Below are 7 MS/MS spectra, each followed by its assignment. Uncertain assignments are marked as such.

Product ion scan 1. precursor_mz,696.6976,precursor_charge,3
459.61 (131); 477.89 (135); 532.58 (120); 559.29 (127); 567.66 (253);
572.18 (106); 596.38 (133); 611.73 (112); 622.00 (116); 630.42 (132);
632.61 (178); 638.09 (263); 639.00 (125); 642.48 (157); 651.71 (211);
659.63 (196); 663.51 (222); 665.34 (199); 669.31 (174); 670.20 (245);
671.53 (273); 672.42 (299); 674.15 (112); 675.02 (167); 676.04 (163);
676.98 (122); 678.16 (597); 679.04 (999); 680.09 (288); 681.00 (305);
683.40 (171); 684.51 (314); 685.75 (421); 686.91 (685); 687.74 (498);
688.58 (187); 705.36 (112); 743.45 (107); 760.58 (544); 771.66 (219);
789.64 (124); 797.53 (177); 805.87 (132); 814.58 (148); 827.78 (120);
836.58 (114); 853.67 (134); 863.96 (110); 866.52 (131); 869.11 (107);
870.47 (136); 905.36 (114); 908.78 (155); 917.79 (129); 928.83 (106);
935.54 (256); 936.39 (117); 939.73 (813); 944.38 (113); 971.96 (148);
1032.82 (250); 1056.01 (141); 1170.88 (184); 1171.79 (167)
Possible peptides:
1. SRENAQQLQDKLELSEAK picked at isotope +1: 40%
Assigned peaks: [(827.78, "b14²⁺"), (935.54, "b16²⁺"), (669.31, "b6-NH3")]

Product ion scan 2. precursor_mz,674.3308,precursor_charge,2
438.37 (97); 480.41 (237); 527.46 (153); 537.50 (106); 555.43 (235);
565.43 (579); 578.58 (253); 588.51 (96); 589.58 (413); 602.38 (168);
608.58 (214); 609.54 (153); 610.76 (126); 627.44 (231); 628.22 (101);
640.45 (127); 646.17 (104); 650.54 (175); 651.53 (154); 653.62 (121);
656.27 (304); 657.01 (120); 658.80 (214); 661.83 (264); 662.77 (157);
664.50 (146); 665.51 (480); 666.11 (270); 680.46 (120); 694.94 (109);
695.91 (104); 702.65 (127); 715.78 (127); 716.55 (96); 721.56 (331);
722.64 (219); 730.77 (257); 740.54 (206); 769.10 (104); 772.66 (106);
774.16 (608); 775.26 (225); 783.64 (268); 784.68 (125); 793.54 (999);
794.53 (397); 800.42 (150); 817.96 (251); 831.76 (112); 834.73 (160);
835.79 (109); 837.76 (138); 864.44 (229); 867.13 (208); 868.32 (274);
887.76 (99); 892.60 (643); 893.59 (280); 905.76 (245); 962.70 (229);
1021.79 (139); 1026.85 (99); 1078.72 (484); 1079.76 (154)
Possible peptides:
1. LGVGEVIDGW(+31.99)DR: 80%
Assigned peaks: [(565.43, "y4"), (680.46, "y5"), (793.54, "y6"), (892.60, "y7"), (1078.72, "y9"), (589.58, "y10²⁺"), (555.43, "b6"), (783.64, "b8"), (438.37, "b5-H2O"), (537.50, "b6-H2O"), (650.54, "b7-H2O"), (665.51, "precursor-H2O²⁺"), (784.68, "b8 13C"), (794.53, "y6 13C"), (893.59, "y7 13C"), (1079.76, "y9 13C")]

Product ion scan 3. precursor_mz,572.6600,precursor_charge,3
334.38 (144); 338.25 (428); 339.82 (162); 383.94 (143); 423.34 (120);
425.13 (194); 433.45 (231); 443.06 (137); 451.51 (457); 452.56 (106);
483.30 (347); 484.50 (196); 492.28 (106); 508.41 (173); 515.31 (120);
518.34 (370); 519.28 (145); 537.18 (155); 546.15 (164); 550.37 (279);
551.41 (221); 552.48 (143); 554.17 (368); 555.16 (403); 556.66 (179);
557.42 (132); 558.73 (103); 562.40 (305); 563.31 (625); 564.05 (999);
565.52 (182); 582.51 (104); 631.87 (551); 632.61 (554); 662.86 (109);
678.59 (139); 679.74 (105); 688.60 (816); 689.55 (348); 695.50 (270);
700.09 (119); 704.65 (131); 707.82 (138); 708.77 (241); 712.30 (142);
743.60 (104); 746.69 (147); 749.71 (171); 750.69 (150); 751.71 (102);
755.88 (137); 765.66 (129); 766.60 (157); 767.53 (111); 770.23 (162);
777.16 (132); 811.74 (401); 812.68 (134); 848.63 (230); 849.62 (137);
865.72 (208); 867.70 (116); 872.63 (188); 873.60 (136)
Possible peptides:
1. LGQPANNAVVAQVLYR picked at isotope +3: 90%
Formula: C76H125N23O22
Calculated monoisotopic mass: 1711.9370 Da
Assigned peaks: [(338.25, "y2"), (451.51, "y3"), (550.37, "y4"), (678.59, "y5"), (749.71, "y6"), (848.63, "y7"), (695.50, "b7"), (766.60, "b8"), (383.94, "b8²⁺"), (865.72, "b9"), (518.34, "b11²⁺"), (582.51, "b12²⁺"), (631.87, "b13²⁺"), (688.60, "b14²⁺"), (770.23, "b15²⁺"), (433.45, "b9²⁺ or y3-H2O"), (452.56, "y3 13C"), (849.62, "y7 13C")]

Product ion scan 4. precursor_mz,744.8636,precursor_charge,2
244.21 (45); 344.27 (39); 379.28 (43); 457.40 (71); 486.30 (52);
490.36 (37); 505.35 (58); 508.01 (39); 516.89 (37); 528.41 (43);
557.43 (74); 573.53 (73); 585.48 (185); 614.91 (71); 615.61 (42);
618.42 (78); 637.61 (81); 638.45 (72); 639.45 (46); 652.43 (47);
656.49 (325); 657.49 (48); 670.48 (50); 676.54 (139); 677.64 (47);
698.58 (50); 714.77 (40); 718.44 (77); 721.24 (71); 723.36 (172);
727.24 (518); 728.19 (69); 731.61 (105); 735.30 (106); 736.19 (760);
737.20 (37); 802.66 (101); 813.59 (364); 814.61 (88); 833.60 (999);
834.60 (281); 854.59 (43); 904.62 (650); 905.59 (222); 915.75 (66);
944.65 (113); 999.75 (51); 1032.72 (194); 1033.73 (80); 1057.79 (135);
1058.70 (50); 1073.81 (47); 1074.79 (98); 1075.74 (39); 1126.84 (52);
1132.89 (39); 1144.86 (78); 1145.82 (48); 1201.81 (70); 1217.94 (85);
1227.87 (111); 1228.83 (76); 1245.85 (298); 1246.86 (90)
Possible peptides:
1. VDELQAPVM(+15.99)W(+31.99)PR: 90%
Formula: C65H101N17O21S
Calculated monoisotopic mass: 1487.7079 Da
Error: +3.2 ppm
Assigned peaks: [(490.36, "y3"), (637.61, "y4"), (833.60, "y6"), (904.62, "y7"), (1032.72, "y8"), (516.89, "y8²⁺"), (573.53, "y9²⁺"), (344.27, "b3"), (457.40, "b4"), (585.48, "b5"), (656.49, "b6"), (999.75, "b9"), (718.44, "y5-H2O"), (557.43, "a5"), (736.19, "precursor-H2O²⁺"), (657.49, "b6 13C"), (905.59, "y7 13C"), (1033.73, "y8 13C")]

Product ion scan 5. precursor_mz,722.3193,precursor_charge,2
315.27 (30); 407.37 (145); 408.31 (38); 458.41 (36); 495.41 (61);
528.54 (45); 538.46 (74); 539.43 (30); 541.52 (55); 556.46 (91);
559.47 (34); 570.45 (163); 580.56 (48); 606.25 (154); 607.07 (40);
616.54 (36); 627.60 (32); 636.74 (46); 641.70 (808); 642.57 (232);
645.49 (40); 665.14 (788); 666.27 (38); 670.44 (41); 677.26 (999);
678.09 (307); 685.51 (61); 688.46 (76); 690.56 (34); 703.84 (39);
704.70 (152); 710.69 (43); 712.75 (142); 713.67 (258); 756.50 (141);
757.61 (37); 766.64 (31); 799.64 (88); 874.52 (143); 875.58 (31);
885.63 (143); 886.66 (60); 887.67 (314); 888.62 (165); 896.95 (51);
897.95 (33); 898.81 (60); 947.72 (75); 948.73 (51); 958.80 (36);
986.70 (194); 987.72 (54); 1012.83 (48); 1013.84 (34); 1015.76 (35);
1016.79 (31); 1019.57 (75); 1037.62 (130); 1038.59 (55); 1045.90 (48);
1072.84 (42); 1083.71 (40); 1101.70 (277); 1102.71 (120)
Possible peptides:
1. N(+0.98)GGLDTEADYPYK: 95%
Formula: C63H90N14O25
Calculated monoisotopic mass: 1442.6202 Da
Error: +2.7 ppm
Assigned peaks: [(407.37, "y3"), (570.45, "y4"), (685.51, "y5"), (756.50, "y6"), (885.63, "y7"), (986.70, "y8"), (1101.70, "y9"), (665.14, "y12²⁺"), (458.41, "b5"), (559.47, "b6"), (688.46, "b7"), (874.52, "b9"), (1037.62, "b10"), (1083.71, "y9-H2O"), (670.44, "b7-H2O"), (1019.57, "b10-H2O"), (315.27, "a4"), (713.67, "precursor-H2O²⁺"), (408.31, "y3 13C"), (757.61, "y6 13C"), (875.58, "b9 13C"), (886.66, "y7 13C"), (987.72, "y8 13C"), (1038.59, "b10 13C"), (1102.71, "y9 13C")]

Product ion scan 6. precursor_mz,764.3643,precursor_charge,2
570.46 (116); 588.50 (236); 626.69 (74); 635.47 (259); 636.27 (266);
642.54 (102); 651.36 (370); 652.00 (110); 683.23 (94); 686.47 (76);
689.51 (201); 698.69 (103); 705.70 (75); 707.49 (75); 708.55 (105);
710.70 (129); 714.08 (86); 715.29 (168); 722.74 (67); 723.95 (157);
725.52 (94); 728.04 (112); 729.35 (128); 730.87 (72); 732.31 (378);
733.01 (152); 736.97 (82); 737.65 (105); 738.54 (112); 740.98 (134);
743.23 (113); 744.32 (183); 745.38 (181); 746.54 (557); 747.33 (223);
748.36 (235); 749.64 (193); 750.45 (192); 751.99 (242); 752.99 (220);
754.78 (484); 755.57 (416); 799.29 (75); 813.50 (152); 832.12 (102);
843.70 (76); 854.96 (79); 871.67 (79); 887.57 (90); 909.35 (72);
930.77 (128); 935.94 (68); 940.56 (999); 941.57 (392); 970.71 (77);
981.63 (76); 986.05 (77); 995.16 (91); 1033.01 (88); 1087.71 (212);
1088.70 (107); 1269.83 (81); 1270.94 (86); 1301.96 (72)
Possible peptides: no confident match

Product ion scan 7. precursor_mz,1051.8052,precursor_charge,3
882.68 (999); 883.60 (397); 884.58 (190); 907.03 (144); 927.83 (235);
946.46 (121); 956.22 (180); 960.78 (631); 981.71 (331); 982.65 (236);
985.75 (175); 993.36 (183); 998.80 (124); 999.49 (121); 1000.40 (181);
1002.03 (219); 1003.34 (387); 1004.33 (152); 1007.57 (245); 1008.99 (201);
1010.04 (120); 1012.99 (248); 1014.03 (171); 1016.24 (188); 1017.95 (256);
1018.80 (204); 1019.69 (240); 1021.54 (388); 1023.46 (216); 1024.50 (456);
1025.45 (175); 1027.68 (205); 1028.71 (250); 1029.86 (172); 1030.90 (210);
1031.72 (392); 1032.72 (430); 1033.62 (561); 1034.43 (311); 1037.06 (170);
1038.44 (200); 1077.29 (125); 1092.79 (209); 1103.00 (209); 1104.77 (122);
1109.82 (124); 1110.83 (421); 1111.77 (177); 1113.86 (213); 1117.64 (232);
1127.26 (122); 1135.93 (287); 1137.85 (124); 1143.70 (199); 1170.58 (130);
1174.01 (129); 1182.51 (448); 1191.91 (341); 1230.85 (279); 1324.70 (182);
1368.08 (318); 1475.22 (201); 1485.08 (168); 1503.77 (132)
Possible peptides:
1. ASSATEEIHEN(+0.98)GEEEQSNVEVPHEVSEGK picked at isotope +1: 40%
2. ASSATEEIHENGEEEQSNVEVPHEVSEGK picked at isotope +2: 10%
3. ASSATEEIHENGEEEQSN(+0.98)VEVPHEVSEGK picked at isotope +1: 5%
Assigned peaks for the first candidate: [(882.68, "y8"), (981.71, "y9"), (1110.83, "y10"), (1182.51, "y21²⁺"), (1368.08, "y24²⁺"), (1170.58, "b11"), (1475.22, "b27²⁺"), (1503.77, "b28²⁺"), (883.60, "y8 13C"), (982.65, "y9 13C"), (1111.77, "y10 13C")]

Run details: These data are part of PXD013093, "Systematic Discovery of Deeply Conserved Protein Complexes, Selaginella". Species of origin: Selaginella moellendorffii. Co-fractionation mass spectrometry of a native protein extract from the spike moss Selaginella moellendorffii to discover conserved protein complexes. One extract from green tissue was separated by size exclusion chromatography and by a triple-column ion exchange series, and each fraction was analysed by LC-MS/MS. The digesting enzyme was trypsin. Tandem mass spectra were obtained on Orbitrap Fusion Lumos. Low-resolution MS/MS; allow 0.5 m/z on fragment masses.